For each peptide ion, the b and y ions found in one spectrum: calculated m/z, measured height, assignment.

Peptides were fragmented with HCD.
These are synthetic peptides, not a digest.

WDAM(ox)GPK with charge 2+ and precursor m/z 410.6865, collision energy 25
[147.11] 12 <y1>; [244.17] 38 <y2>; [301.19] 98 <y3>; [302.11] 67 <b2>; [373.15] 12 <b3>; [448.22] 80 <y4>; [519.26] 375 <y5>; [520.19] 5 <b4>; [634.29] 999 <y6>

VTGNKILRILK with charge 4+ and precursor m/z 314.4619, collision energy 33
[147.11] 514 <y1>; [201.12] 51 <b2>; [260.20] 172 <y2>; [321.74] 136 <y5^2>; [373.28] 76 <y3>; [378.28] 147 <y6^2>; [442.33] 104 <y7^2>; [499.35] 29 <y8^2>; [527.86] 51 <y9^2>; [529.38] 216 <y4>;
[642.47] 999 <y5>; [755.55] 767 <y6>; [883.65] 85 <y7>

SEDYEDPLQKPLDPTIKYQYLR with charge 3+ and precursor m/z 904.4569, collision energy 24
[175.12] 28 <y1>; [217.08] 73 <b2>; [288.20] 8 <y2>; [332.11] 127 <b3>; [435.75] 19 <y6^2>; [451.27] 12 <y3>; [492.29] 19 <y7^2>; [495.17] 56 <b4>; [542.81] 6 <y8^2>; [579.32] 16 <y4>;
[591.34] 999 <y9^2>; [624.21] 54 <b5>; [648.85] 40 <y10^2>; [705.39] 6 <y11^2>; [739.24] 134 <b6>; [742.39] 101 <y5>; [753.92] 160 <y12^2>; [765.85] 21 <b13^2>; [817.97] 116 <y13^2>; [836.29] 6 <b7>;
[864.90] 14 <b15^2>; [870.48] 79 <y6>; [882.00] 31 <y14^2>; [921.44] 10 <b16^2>; [938.54] 21 <y15^2>; [949.38] 26 <b8>; [983.57] 29 <y7>; [985.49] 10 <b17^2>; [987.06] 457 <y16^2>; [1044.58] 162 <y17^2>;
[1077.44] 48 <b9>; [1084.61] 15 <y8>; [1109.10] 88 <y18^2>; [1131.05] 7 <b19^2>; [1181.67] 90 <y9>; [1190.63] 44 <y19^2>; [1205.53] 23 <b10>; [1248.14] 55 <y20^2>; [1269.13] 11 <b21^2>; [1296.69] 15 <y10>;
[1409.78] 4 <y11>; [1415.67] 7 <b12>; [1506.83] 34 <y12>; [1530.70] 240 <b13>; [1841.88] 5 <b16>

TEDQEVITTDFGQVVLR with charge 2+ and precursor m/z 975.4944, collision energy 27
[175.12] 54 <y1>; [231.10] 80 <b2>; [288.20] 81 <y2>; [346.12] 85 <b3>; [387.27] 88 <y3>; [474.18] 98 <b4>; [486.34] 60 <y4>; [603.23] 232 <b5>; [614.40] 24 <y5>; [671.42] 125 <y6>;
[702.29] 259 <b6>; [815.38] 98 <b7>; [818.49] 186 <y7>; [916.43] 26 <b8>; [933.52] 217 <y8>; [1017.47] 6 <b9>; [1034.56] 330 <y9>; [1135.61] 999 <y10>; [1248.69] 832 <y11>; [1279.57] 6 <b11>;
[1347.76] 357 <y12>; [1476.81] 137 <y13>; [1604.86] 7 <y14>; [1719.89] 20 <y15>

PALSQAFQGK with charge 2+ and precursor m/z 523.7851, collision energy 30
[147.11] 125 <y1>; [169.10] 999 <b2>; [204.13] 210 <y2>; [282.18] 319 <b3>; [332.19] 140 <y3>; [369.21] 85 <b4>; [479.26] 224 <y4>; [497.27] 76 <b5>; [550.30] 263 <y5>; [568.31] 96 <b6>;
[678.36] 181 <y6>; [715.38] 28 <b7>; [765.39] 810 <y7>; [843.44] 59 <b8>; [878.47] 774 <y8>; [949.51] 552 <y9>

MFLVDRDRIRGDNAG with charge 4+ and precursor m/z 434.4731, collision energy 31
[147.08] 26 <y2>; [279.12] 13 <b2>; [377.20] 59 <y10^3>; [429.73] 39 <y8^2>; [486.26] 345 <y13^3>; [487.24] 70 <y9^2>; [492.26] 70 <b12^3>; [530.27] 101 <b13^3>; [535.28] 999 <y14^3>; [553.95] 10 <b14^3>;
[565.29] 15 <y10^2>; [672.34] 13 <y12^2>; [762.40] 9 <b6>

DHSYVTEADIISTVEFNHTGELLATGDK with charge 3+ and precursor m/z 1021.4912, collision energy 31
[147.11] 73 <y1>; [253.09] 999 <b2>; [262.14] 76 <y2>; [319.16] 165 <y3>; [340.13] 404 <b3>; [420.21] 239 <y4>; [452.20] 19 <b8^2>; [491.25] 222 <y5>; [503.19] 202 <b4>; [509.71] 42 <b9^2>;
[566.25] 47 <b10^2>; [571.30] 42 <y11^2>; [602.26] 225 <b5>; [604.33] 78 <y6>; [622.79] 27 <b11^2>; [701.85] 31 <y13^2>; [703.30] 58 <b6>; [717.41] 71 <y7>; [815.91] 21 <y15^2>; [832.35] 60 <b7>;
[846.46] 22 <y8>; [866.43] 44 <y16^2>; [903.48] 137 <y9>; [909.95] 54 <y17^2>; [966.49] 59 <y18^2>; [1004.53] 166 <y10>; [1018.41] 224 <b9>; [1023.03] 44 <y19^2>; [1029.97] 16 <b18^2>; [1080.54] 23 <y20^2>;
[1116.06] 32 <y21^2>; [1131.50] 148 <b10>; [1141.58] 127 <y11>; [1173.53] 22 <b21^2>; [1180.58] 42 <y22^2>; [1231.11] 74 <y23^2>; [1244.58] 54 <b11>; [1255.63] 111 <y12>; [1280.64] 52 <y24^2>; [1362.17] 23 <y25^2>;
[1402.70] 91 <y13>; [1405.69] 51 <y26^2>; [1531.73] 116 <b14>; [1531.74] 116 <y14>; [1630.81] 57 <y15>; [1731.85] 43 <y16>; [1818.89] 133 <y17>; [1931.97] 39 <y18>

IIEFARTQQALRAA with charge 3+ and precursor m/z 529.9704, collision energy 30
[161.09] 6 <y2>; [227.18] 81 <b2>; [317.19] 3 <y3>; [356.22] 14 <b3>; [430.28] 5 <y4>; [501.31] 12 <y5>; [503.29] 5 <b4>; [507.79] 13 <y9^2>; [543.31] 58 <y10^2>; [616.85] 219 <y11^2>;
[629.37] 11 <y6>; [681.37] 999 <y12^2>; [737.91] 199 <y13^2>; [757.43] 2 <y7>; [858.48] 8 <y8>